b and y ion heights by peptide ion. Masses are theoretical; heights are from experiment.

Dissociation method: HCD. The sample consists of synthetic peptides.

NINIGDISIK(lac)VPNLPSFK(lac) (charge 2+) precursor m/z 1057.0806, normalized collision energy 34
219.13 (285) [y1]
228.13 (354) [b2]
342.18 (210) [b3]
366.20 (479) [y2]
453.23 (113) [y3]
455.26 (78) [b4]
550.29 (1000) [y4]
627.31 (134) [b6]
663.37 (71) [y5]
740.39 (112) [b7]
874.47 (346) [y7]
874.48 (346) [b16++]
973.54 (101) [y8]

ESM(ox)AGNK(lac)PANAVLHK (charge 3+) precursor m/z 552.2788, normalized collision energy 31
147.11 (494) [y1]
217.08 (122) [b2]
248.67 (66) [y4++]
284.17 (320) [y2]
341.21 (19) [y6++]
364.12 (43) [b3]
376.72 (18) [y7++]
397.26 (231) [y3]
403.67 (79) [b7++]
425.25 (344) [y8++]
435.15 (30) [b4]
452.20 (5) [b8++]
496.32 (79) [y4]
525.31 (199) [y9++]
567.36 (239) [y5]
582.33 (18) [y10++]
606.22 (54) [b6]
610.84 (110) [y11++]
629.79 (28) [b12++]
646.36 (183) [y12++]
681.40 (343) [y6]
719.88 (26) [y13++]
752.44 (308) [y7]
763.39 (70) [y14++]
806.33 (153) [b7]
849.49 (1000) [y8]
903.39 (5) [b8]
1049.61 (17) [y9]
1220.67 (14) [y11]

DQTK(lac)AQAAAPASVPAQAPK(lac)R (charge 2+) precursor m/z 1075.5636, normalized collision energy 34
175.12 (49) [y1]
244.09 (89) [b2]
345.14 (35) [b3]
472.29 (125) [y3]
543.32 (72) [y4]
545.26 (41) [b4]
616.29 (72) [b5]
671.38 (19) [y5]
742.42 (9) [y6]
744.35 (22) [b6]
815.39 (44) [b7]
839.47 (484) [y7]
886.43 (36) [b8]
938.54 (60) [y8]
957.46 (15) [b9]
1025.57 (68) [y9]
1096.61 (31) [y10]
1193.66 (1000) [y11]
1264.70 (328) [y12]
1335.74 (283) [y13]
1406.78 (197) [y14]
1534.83 (115) [y15]
1605.87 (114) [y16]

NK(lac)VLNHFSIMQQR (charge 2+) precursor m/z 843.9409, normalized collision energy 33
175.12 (232) [y1]
303.18 (33) [y2]
315.17 (1000) [b2]
414.23 (433) [b3]
431.24 (86) [y3]
523.76 (85) [y8++]
527.32 (78) [b4]
562.28 (140) [y4]
580.79 (62) [y9++]
637.33 (60) [y10++]
641.36 (41) [b5]
675.36 (68) [y5]
686.86 (147) [y11++]
762.39 (401) [y6]
778.42 (115) [b6]
786.92 (39) [y12++]
909.46 (500) [y7]
925.49 (45) [b7]
1012.52 (32) [b8]
1046.52 (454) [y8]
1160.56 (511) [y9]
1273.65 (550) [y10]
1372.72 (257) [y11]
1384.70 (39) [b11]

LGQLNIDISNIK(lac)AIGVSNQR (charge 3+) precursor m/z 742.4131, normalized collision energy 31
175.12 (321) [y1]
299.17 (120) [b3]
330.67 (117) [y6++]
387.22 (34) [y7++]
412.26 (42) [b4]
417.22 (29) [y3]
504.25 (204) [y4]
526.30 (100) [b5]
603.32 (156) [y5]
639.38 (56) [b6]
660.34 (1000) [y6]
726.91 (111) [b13++]
754.41 (25) [b7]
773.43 (253) [y7]
783.45 (42) [b14++]
844.46 (522) [y8]
867.49 (75) [b8]
954.53 (232) [b9]
1044.58 (72) [y9]
1068.57 (16) [b10]
1181.65 (140) [b11]
1358.74 (36) [y12]
1381.77 (64) [b12]

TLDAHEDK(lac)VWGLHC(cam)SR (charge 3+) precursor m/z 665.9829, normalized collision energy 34
175.12 (479) [y1]
215.14 (422) [b2]
262.15 (183) [y2]
330.17 (390) [b3]
365.18 (151) [y6++]
401.20 (50) [b4]
491.73 (48) [b8++]
538.26 (153) [b5]
662.81 (54) [b11++]
667.30 (130) [b6]
729.35 (363) [y6]
782.33 (237) [b7]
867.90 (101) [b14++]
911.41 (113) [b15++]
982.45 (1000) [b8]
1081.52 (620) [b9]
1267.60 (52) [b10]
1324.62 (139) [b11]

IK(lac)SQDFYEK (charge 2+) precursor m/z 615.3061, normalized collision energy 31
147.11 (593) [y1]
276.16 (217) [y2]
314.21 (328) [b2]
396.20 (18) [b6++]
401.24 (89) [b3]
415.19 (67) [y6++]
439.22 (279) [y3]
558.76 (173) [y8++]
586.29 (164) [y4]
644.32 (29) [b5]
701.31 (70) [y5]
829.37 (138) [y6]
916.40 (1000) [y7]
954.46 (6) [b7]
1116.52 (326) [y8]

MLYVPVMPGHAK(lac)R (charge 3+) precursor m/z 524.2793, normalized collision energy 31
175.12 (189) [y1]
245.13 (321) [b2]
292.17 (31) [y4++]
320.68 (3) [y5++]
369.21 (179) [y6++]
375.24 (86) [y2]
408.20 (165) [b3]
434.73 (189) [y7++]
446.27 (42) [y3]
507.26 (51) [b4]
532.79 (396) [y9++]
563.28 (13) [b10++]
582.32 (48) [y10++]
583.33 (22) [y4]
604.32 (21) [b5]
640.35 (63) [y5]
703.38 (5) [b6]
737.41 (1000) [y6]
834.43 (2) [b7]
868.45 (186) [y7]
967.51 (39) [y8]
1064.57 (139) [y9]

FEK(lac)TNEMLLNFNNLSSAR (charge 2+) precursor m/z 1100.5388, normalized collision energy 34
175.12 (464) [y1]
246.16 (80) [y2]
277.12 (131) [b2]
333.19 (162) [y3]
420.22 (302) [y4]
477.23 (286) [b3]
533.30 (114) [y5]
578.28 (78) [b4]
647.35 (125) [y6]
761.39 (261) [y7]
821.37 (78) [b6]
908.46 (342) [y8]
1013.48 (77) [b17++]
1022.50 (1000) [y9]
1135.59 (862) [y10]
1248.67 (547) [y11]
1379.71 (398) [y12]
1508.75 (123) [y13]
1622.80 (167) [y14]
1723.84 (135) [y15]